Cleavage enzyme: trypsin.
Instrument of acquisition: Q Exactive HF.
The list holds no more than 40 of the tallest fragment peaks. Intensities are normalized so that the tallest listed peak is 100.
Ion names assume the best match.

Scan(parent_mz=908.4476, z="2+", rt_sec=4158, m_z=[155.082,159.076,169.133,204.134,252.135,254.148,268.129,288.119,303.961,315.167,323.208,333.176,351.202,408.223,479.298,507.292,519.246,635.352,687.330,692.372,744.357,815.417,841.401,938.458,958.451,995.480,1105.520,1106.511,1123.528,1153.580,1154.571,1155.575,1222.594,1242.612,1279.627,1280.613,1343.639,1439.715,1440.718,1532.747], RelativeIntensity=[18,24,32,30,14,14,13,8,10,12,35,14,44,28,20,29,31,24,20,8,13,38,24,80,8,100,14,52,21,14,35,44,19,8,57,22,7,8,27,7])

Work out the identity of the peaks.
* 204.134 = y2 +GK
* 333.176 = y3 +E
* 519.246 = y5 +GE
* 687.330 = y7 +PA
* 744.357 = y8 +G
* 841.401 = y9 +P
* 938.458 = y10 +P
* 995.480 = y11 +G
* 1123.528 = y12 +Q
* 1222.594 = y13 +V
* 1279.627 = y14 +G
* 1532.747 = y17 +GPV
* 815.417 = y18²⁺ +P
* 315.167 = y3-H2O
* 1105.520 = y12-H2O
* 1106.511 = y12-NH3
* 958.451 = b11-NH3
* 1280.613 = b15-NH3
* 159.076 = a2
* 155.082 = PG internal
* 252.135 = PGP internal
* 254.148 = GPV internal
* 351.202 = PGPV internal
* 408.223 = PGPVG internal
* 507.292 = PGPVGV internal

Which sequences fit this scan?
#1 GEPGPVGVQGPPGPAGEEGK [99%]